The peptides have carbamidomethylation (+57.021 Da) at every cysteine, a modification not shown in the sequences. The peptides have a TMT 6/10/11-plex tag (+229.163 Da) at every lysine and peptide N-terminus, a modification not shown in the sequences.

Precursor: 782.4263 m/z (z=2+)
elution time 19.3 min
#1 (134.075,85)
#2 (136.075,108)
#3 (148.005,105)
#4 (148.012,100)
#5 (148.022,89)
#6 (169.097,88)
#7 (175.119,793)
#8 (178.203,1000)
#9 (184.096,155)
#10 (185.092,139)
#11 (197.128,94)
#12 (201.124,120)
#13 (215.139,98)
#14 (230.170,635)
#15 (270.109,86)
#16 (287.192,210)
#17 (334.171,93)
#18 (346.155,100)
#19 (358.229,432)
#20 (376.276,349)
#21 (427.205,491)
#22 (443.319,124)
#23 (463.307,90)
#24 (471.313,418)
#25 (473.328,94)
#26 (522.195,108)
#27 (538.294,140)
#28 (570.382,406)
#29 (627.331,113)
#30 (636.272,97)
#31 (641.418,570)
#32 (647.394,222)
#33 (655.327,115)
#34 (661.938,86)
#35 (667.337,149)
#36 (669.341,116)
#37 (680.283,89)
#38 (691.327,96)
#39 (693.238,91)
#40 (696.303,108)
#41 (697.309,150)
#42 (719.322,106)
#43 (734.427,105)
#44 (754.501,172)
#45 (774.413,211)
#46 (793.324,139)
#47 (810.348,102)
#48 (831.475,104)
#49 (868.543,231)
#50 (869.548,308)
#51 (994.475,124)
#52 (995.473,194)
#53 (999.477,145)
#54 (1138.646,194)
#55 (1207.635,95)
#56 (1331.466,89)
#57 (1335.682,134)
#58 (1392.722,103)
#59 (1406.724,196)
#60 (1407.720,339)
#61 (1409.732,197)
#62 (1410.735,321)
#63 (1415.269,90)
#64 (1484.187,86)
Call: GALVAINPGDHDR - 0.99
Modifications: only the fixed ones; Intensity explained: 41%; Backbone bonds with an ion: 9 of 12; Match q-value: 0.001; Protein match: Thiopurine S-methyltransferase (Tpmt, O55060); Order not fixed by the main ion series: P8-D10, H11-D12
Explained peaks: 175.119 (y1), 230.170 (intact tag), 270.109 (int. PGD), 287.192 (b1), 358.229 (b2), 427.205 (y3), 443.319 (a3), 471.313 (b3), 522.195 (int. PGDHD), 570.382 (b4), 641.418 (b5), 696.303 (y6), 754.501 (b6), 793.324 (y7-NH3), 810.348 (y7), 868.543 (b7), 994.475 (y9)

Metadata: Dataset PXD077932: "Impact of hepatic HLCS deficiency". The biological material was derived from Mus musculus. Experimental condition: run type: fraction series; material: liver; genotype: Hlcs floxed; time: 24 h fasted; tmt mix: eGFP-injected control and iCre-injected Hlcs liver knockout; fraction: 1. Enzyme used for proteolysis: trypsin. For these measurements the instrument was Orbitrap Fusion Lumos and fragmentation was done by HCD.